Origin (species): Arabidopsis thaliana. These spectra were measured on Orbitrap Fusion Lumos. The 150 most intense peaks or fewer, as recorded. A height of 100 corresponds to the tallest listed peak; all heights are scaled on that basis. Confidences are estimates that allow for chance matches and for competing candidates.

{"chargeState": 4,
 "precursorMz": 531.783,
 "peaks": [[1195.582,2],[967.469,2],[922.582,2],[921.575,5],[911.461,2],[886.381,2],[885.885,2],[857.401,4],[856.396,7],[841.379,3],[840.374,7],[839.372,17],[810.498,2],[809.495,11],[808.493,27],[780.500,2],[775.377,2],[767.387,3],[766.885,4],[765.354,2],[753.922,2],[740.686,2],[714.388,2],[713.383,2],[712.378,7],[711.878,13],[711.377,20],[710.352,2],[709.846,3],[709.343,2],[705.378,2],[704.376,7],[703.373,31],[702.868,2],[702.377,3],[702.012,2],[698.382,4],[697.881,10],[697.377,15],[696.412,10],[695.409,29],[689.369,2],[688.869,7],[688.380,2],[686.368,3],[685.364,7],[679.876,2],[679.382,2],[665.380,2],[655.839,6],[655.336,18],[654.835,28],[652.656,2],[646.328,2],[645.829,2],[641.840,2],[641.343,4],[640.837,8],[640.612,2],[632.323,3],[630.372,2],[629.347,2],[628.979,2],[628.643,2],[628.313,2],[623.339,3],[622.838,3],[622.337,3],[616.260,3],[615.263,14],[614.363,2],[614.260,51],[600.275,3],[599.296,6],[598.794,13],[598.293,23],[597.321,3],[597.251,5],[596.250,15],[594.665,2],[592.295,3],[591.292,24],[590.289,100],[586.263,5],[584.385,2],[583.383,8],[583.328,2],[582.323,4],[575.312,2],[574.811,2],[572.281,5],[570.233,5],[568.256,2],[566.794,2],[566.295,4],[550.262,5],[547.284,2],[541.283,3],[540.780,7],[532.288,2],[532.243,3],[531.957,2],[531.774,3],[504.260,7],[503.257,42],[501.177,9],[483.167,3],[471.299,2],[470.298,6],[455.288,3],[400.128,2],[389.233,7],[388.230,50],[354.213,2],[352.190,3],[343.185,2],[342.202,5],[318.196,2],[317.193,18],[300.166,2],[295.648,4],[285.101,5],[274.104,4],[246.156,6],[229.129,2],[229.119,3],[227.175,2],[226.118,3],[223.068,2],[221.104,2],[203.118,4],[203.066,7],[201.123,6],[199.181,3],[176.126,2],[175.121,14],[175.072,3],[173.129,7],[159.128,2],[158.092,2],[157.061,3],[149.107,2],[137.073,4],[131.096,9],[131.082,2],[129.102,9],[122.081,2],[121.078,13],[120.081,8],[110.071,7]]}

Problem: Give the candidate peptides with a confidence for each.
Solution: {"HM[+15.9949]DTLPQKLDLLLSDAAAR": "99%"}

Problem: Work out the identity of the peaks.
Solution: {"175.121": "y(1)", "246.156": "y(2)", "317.193": "y(3)", "388.230": "y(4)", "503.257": "y(5)", "590.289": "y(6)", "295.648": "y(6)++", "703.373": "y(7)", "352.190": "y(7)++", "285.101": "b(2)", "400.128": "b(3)", "501.177": "b(4)", "614.260": "b(5)", "839.372": "b(7)", "967.469": "b(8)", "540.780": "b(9)++", "1195.582": "b(10)", "598.293": "b(10)++", "654.835": "b(11)++", "711.377": "b(12)++", "158.092": "y(1)-NH3", "229.129": "y(2)-NH3", "300.166": "y(3)-NH3", "572.281": "y(6)-H2O", "685.364": "y(7)-H2O", "343.185": "y(7)-H2O++", "221.104": "b(2)-CH4SO", "483.167": "b(4)-H2O", "550.262": "b(5)-CH4SO", "596.250": "b(5)-H2O", "775.377": "b(7)-CH4SO", "645.829": "b(11)-H2O++", "702.377": "b(12)-H2O++", "702.868": "b(12)-NH3++", "586.263": "a(5)", "173.129": "int LS-CO", "175.072": "int SD-CO", "199.181": "int LL-CO", "201.123": "int LS", "203.066": "int SD", "226.118": "int PQ", "227.175": "int LL", "229.119": "int LD", "274.104": "int SDA", "342.202": "int LDL", "354.213": "int PQK", "455.288": "int LDLL", "470.298": "int KLDL", "582.323": "int PQKLD", "695.409": "int PQKLDL", "110.071": "H immonium", "176.126": "y(1) isotope", "318.196": "y(3) isotope", "389.233": "y(4) isotope", "471.299": "int KLDL isotope", "504.260": "y(5) isotope", "541.283": "b(9)++ isotope", "583.328": "int PQKLD isotope", "591.292": "y(6) isotope", "592.295": "y(6) 2nd isotope", "597.251": "b(5)-H2O isotope", "598.794": "b(10)++ isotope", "599.296": "b(10)++ 2nd isotope", "615.263": "b(5) isotope", "616.260": "b(5) 2nd isotope", "646.328": "b(11)-H2O++ isotope", "655.336": "b(11)++ isotope", "655.839": "b(11)++ 2nd isotope", "686.368": "y(7)-H2O isotope", "696.412": "int PQKLDL isotope", "704.376": "y(7) isotope", "705.378": "y(7) 2nd isotope", "711.878": "b(12)++ isotope", "712.378": "b(12)++ 2nd isotope", "840.374": "b(7) isotope", "841.379": "b(7) 2nd isotope"}